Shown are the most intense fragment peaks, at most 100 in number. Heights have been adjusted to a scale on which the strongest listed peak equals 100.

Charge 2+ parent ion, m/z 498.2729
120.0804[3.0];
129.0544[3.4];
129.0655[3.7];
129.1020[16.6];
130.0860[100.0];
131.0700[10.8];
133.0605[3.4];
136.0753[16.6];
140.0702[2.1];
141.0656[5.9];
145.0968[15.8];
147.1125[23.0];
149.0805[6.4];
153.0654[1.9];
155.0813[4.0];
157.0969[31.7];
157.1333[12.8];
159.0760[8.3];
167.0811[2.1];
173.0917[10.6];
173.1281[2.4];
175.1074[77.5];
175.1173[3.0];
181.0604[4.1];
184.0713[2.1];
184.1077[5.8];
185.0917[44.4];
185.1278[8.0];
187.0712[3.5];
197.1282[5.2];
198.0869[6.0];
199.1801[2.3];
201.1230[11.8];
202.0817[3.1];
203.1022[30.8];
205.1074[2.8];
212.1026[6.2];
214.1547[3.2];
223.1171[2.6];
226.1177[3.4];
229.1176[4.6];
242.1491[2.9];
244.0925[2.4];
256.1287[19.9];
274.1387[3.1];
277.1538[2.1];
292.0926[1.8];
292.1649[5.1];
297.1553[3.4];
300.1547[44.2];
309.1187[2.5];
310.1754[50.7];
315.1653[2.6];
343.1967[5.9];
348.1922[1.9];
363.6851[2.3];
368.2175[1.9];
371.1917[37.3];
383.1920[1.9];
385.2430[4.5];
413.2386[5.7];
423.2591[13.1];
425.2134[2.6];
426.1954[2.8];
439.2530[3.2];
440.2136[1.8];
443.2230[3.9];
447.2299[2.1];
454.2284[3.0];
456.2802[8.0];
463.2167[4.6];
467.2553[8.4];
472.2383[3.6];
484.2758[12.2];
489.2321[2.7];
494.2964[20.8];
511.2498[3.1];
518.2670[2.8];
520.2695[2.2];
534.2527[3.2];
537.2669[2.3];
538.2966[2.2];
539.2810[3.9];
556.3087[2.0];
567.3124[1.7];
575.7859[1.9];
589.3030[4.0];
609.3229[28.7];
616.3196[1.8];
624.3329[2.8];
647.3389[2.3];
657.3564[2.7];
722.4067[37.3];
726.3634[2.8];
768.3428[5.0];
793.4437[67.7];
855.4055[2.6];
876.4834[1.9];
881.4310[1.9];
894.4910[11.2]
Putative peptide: TTALDALYK (0.99)
Formula: C45H74N10O15 | Error: -2.3 ppm | Explained intensity: 74% | Bonds covered: 8 of 8 | Specificity: one end was not made by the enzyme | Residues whose order the peaks leave open: none
Peak annotations: 130.0860 is y1-17, 175.1074 is a2, 793.4437 is y7, 310.1754 is y2, 185.0917 is b2-18, 300.1547 is ALD internal, 722.4067 is y6, 371.1917 is ALDA internal, 203.1022 is b2, 609.3229 is y5, 147.1125 is y1, 494.2964 is y4, 256.1287 is b3-18, 136.0753 is imm. Y, 129.1020 is y1-18, 145.0968 is TA-28 internal, 423.2591 is y3, 157.1333 is AL-28 internal, 201.1230 is LD-28 internal, 894.4910 is y8, 173.0917 is TA internal, 159.0760 is DA-28 internal, 185.1278 is AL internal, 413.2386 is LDAL internal, 292.1649 is y2-18, 229.1176 is LD internal, 463.2167 is DALY internal, 155.0813 is TA-18 internal, 187.0712 is DA internal, 274.1387 is b3, 277.1538 is LY internal, 348.1922 is ALY internal, 876.4834 is y8-18

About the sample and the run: The sample was prepared from Marchantia polymorpha. Digestion protease: trypsin. For these measurements the instrument was Orbitrap Exploris 480 and fragmentation was done by HCD.